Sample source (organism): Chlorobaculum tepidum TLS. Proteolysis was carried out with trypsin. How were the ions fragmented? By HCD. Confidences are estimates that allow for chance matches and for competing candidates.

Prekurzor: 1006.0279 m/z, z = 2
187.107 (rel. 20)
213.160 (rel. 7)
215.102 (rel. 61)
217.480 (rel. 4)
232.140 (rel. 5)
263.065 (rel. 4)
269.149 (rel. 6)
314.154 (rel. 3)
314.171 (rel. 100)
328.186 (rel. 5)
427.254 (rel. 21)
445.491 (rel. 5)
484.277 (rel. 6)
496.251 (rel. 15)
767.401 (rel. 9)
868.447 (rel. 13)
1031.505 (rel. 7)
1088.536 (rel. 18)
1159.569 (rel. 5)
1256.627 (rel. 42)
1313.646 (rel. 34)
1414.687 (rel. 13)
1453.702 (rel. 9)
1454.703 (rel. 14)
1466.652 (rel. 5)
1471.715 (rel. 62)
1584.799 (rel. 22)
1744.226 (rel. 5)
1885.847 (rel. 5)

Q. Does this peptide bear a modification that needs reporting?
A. None to report.

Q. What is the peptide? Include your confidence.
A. DVVIIGTGPAGYTSAIYTGR - firm, 99%

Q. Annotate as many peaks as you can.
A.
232.14 → y2 +GR
496.25 → y4 +YT
767.40 → y7 +SAI
868.45 → y8 +T
1031.51 → y9 +Y
1088.54 → y10 +G
1159.57 → y11 +A
1256.63 → y12 +P
1313.65 → y13 +G
1414.69 → y14 +T
1471.72 → y15 +G
1584.80 → y16 +I
215.10 → b2 +DV
314.17 → b3 +V
427.25 → b4 +I
1453.70 → y15-H2O
187.11 → a2
213.16 → int VI
1454.70 → y15-H2O iso1

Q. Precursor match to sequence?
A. Using the theoretical m/z of 1006.0284, one obtains an error of -0.5 ppm.

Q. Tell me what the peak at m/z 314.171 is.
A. The ion at m/z 314.171 is b3, corresponding to the first 3 residues (DVV), charge 1+.